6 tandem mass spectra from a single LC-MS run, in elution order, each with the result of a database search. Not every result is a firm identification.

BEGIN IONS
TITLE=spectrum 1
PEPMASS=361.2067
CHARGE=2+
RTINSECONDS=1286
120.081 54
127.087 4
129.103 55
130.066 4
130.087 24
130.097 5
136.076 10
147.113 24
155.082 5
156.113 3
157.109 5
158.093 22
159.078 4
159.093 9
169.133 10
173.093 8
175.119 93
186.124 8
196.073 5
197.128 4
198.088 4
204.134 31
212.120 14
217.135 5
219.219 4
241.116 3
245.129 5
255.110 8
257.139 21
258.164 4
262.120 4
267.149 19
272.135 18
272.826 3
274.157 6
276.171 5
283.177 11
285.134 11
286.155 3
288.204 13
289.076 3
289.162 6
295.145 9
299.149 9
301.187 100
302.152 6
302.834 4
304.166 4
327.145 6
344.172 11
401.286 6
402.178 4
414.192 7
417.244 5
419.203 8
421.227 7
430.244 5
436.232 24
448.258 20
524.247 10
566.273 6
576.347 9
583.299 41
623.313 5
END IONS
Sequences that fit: unknown

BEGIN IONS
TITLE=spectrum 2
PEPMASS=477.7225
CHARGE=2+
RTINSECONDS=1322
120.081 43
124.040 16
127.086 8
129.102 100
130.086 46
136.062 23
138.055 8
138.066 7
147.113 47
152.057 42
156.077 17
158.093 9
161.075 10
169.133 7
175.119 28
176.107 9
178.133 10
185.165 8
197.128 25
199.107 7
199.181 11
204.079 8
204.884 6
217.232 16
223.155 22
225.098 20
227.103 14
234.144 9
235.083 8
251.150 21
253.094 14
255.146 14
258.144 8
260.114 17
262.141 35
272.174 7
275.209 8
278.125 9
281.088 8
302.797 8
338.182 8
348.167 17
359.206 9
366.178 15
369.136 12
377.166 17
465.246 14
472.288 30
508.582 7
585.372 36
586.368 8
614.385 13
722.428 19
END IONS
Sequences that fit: unidentified
A peptide near this m/z would explain some peaks: AC(cam)HLLSPR [z=2] - y1 at 175.12; y2 at 272.17; y3 at 359.21; b3 at 369.14; y4 at 472.29; y5 at 585.37; y6 at 722.43

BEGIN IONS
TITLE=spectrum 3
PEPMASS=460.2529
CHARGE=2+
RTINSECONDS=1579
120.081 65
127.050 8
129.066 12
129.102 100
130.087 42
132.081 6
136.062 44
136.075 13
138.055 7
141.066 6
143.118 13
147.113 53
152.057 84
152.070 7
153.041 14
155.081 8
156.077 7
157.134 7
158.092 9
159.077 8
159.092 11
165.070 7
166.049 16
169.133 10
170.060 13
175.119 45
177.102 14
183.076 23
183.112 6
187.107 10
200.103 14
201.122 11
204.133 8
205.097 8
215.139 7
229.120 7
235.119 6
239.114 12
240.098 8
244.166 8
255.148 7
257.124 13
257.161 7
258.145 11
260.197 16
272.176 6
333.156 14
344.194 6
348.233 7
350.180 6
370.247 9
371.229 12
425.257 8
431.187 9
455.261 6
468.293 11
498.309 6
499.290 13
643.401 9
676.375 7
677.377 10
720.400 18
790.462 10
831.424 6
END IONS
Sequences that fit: no reliable match

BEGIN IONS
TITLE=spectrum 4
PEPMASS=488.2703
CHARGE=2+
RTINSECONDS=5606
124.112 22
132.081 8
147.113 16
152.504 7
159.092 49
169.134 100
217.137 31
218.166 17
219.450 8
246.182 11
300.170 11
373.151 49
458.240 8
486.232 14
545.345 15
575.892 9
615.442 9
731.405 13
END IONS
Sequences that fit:
  LMADWLVK (85%)
  other (15%)
Precursor error: +0.1 ppm
Protein match: Exported protein (PMI2504, B4EWX2)
Order not fixed by the main ion series: L1-M2, A3-D4, W5-L6
Matched peaks: y1 at 147.11; W immonium at 159.09; a2 at 217.14; y2 at 246.18; internal ADW at 373.15; internal ADWL at 486.23; y4 at 545.35; y6 at 731.41

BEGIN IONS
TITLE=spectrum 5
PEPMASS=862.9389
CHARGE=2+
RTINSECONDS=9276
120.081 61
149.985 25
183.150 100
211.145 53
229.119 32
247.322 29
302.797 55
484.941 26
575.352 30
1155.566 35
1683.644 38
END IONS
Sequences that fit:
  LDMPILQYDFSQVR (55%)
  other (45%)
Matched peaks: F immonium at 120.08; b2 at 229.12; y9 at 1155.57

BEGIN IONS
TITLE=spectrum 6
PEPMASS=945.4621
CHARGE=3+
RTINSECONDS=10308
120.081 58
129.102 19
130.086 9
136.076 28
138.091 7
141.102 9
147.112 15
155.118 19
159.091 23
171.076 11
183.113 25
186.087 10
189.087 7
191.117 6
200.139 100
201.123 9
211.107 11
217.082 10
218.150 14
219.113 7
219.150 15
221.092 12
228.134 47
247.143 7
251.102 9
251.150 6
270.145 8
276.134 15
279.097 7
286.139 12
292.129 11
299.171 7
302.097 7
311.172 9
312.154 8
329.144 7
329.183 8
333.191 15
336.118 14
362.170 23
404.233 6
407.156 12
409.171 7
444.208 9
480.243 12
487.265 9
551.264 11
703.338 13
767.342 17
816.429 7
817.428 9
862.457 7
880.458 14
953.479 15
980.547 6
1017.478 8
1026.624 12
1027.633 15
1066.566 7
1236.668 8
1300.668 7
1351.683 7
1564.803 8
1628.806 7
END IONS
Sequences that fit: not identified

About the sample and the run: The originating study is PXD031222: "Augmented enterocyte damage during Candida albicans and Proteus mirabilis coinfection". Organisms in this study: Candida albicans and Proteus mirabilis HI4320. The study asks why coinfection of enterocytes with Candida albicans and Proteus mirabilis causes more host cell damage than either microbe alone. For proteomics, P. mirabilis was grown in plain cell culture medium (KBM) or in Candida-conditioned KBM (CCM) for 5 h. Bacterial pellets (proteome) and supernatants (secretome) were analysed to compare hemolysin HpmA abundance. Recorded for this sample: strain: HI4320; medium: KBM cell culture medium; treatment: none (unconditioned medium); time: 5 h. Digested with trypsin. Data were collected on Q Exactive HF.